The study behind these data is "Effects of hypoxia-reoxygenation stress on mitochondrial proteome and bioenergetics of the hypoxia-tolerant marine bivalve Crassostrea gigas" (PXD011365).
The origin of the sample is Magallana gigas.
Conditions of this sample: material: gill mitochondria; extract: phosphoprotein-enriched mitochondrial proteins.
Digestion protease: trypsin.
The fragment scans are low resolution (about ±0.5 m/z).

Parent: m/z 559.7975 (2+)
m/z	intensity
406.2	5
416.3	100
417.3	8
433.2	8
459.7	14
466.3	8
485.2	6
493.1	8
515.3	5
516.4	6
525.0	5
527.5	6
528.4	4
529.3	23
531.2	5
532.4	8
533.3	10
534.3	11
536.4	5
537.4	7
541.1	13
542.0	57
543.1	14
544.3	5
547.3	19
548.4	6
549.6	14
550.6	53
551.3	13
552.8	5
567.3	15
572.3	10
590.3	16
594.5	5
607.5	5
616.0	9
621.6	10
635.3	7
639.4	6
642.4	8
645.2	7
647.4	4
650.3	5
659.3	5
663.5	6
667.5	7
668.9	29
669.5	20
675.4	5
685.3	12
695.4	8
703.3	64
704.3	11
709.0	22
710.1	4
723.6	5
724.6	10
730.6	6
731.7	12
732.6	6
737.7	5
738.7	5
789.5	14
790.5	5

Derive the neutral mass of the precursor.
Mass (neutral) 1117.580 Da, computed as (m/z − 1.00728) × 2.

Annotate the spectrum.
y4: 416.3
y5: 529.3
y6: 642.4
y7: 789.5
b5: 590.3
b6: 703.3
b5-H2O: 572.3
b6-H2O: 685.3
precursor-H2O²⁺: 550.6
y4+i: 417.3
b6+i: 704.3
y7+i: 790.5

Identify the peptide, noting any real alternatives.
1. SLEM(ox)LLPSGR	high, 99%

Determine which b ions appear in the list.
b5 and b6.

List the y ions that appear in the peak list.
y4, y5, y6 and y7.